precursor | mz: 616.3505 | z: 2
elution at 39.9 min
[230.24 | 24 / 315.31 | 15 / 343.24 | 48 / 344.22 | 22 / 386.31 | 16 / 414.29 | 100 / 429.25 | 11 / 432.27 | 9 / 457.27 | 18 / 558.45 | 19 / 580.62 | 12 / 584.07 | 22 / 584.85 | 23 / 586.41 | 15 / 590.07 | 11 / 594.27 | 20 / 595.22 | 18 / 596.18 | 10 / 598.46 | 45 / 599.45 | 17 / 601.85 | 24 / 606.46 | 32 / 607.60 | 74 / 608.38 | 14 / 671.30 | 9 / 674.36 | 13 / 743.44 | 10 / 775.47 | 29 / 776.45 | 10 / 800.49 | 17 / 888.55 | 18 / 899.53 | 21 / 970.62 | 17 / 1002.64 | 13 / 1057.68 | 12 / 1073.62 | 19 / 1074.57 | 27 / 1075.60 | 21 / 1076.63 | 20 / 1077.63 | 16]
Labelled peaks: 432.27: y4 | 674.36: y7 +ANG | 775.47: y8 +T | 888.55: y9 +L | 344.22: b1 +(tmt)-N | 457.27: b2 +L | 558.45: b3 +T | 743.44: b5 +AN | 800.49: b6 +G | 899.53: b7 +V | 970.62: b8 +A | 1057.68: b9 +S | 414.29: y4-H2O | 607.60: precursor-H2O++ | 776.45: y8 13C
Rank 1: (tmt)-NLTANGVASR 0.99
Modifications: a TMT 6/10/11-plex tag on the N-terminus | Elemental formula: C48[13C]4H91N16[15N]O17 | Monoisotopic mass: 1230.6883 Da | Precursor error: -1.5 ppm | Cleavages seen: 8 of 9 | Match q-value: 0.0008 | Protein match: Exportin-4 (Xpo4, Q9ESJ0) | Location: 449-458 | Species: Mus musculus | Neutral mass: 1230.686 Da | Order taken from the database: A4-N5

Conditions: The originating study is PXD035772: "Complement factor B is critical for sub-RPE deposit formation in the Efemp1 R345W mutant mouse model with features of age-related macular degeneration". The biological material was derived from Mus musculus. Digestion was done with trypsin. Acquisition details: instrument Orbitrap Fusion Lumos, fragmentation CID. Fragment masses are of low resolution, good to about 0.5 m/z.